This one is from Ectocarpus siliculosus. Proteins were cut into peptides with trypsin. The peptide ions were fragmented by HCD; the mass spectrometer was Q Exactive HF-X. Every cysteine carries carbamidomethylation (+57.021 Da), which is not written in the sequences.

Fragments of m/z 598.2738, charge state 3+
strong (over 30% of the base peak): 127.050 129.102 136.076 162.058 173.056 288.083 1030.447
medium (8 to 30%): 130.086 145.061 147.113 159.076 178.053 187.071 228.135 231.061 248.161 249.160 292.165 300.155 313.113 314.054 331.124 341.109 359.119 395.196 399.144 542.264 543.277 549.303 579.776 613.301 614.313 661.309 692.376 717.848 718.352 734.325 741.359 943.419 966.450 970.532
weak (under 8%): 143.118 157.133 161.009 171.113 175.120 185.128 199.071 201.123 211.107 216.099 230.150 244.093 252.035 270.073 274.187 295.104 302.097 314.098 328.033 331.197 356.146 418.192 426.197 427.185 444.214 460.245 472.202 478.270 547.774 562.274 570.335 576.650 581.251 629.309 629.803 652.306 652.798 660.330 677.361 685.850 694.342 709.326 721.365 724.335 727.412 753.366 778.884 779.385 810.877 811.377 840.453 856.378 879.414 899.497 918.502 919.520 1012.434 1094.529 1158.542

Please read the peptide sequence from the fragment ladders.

The precursor has m/z 598.2738 and charge 3+, which gives a neutral mass of 1791.800 Da.

Here is the y series, read from the C-terminus and starting from water plus a proton (19.018):
y1 147.113: +128.095 = K
y2 248.161: +101.048 = T
y3 395.196: +147.035 = M(+15.99)
y4 542.264: +147.068 = F
y5 613.301: +71.037 = A
y6 741.359: +128.058 = Q
y7 856.378: +115.019 = D
y8 943.419: +87.041 = S
y9 1030.447: +87.028 = S
y10 1158.542: +128.095 = K
Going from the last y ion to the whole peptide (MH+): 634.26 = a gap, not read here

Take a proton (1.007) as the start and read the b series from the N-terminus:
b2 173.056: +172.049 = a gap, perhaps D + G
b3 288.083: +115.027 = D
b4 359.119: +71.036 = A
b5 472.202: +113.083 = L/I

Across the two ladders, b 472.202 to the complement of y 1158.542: 163.07 = Y

These steps get as far as <gap 172.049>DALYKSSDQAFM(ox)TK, leaving the gaps open. I and L are not distinguished.

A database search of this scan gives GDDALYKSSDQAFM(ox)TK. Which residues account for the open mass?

172.049 = GD (calculated 172.048)
Total: 1791.799 Da calculated, 1791.800 Da from the precursor.

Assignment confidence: near certain
Fragment ions: {"y1-H2O": 129.102, "y1-NH3": 130.086, "immonium Y": 136.076, "a2": 145.061, "y1": 147.113, "b2": 173.056, "y2-H2O": 230.150, "y2": 248.161, "b3-H2O": 270.073, "b3": 288.083, "internal DAL": 300.155, "internal DDA": 302.097, "a4": 331.124, "y3-CH4SO": 331.197, "b4-H2O": 341.109, "b4": 359.119, "y3": 395.196, "internal KSSD": 418.192, "b5": 472.202, "y4": 542.264, "y10-CH4SO^2+": 547.774, "y5-CH4SO": 549.303, "y10^2+": 579.776, "y5": 613.301, "y11-CH4SO^2+": 629.309, "y11-H2O^2+": 652.306, "y11-NH3^2+": 652.798, "y11^2+": 661.309, "y6-CH4SO": 677.361, "y12-CH4SO^2+": 685.850, "y12^2+": 717.848, "y12^2+ iso1": 718.352, "y13-CH4SO^2+": 721.365, "y6-NH3": 724.335, "y6": 741.359, "y13^2+": 753.366, "y14-CH4SO^2+": 778.884, "y14-CH4SO^2+ iso1": 779.385, "y14^2+": 810.877, "y14^2+ iso1": 811.377, "y7": 856.378, "y8-CH4SO": 879.414, "y8": 943.419, "y9-CH4SO": 966.450, "y9-H2O": 1012.434, "y9": 1030.447, "y10": 1158.542}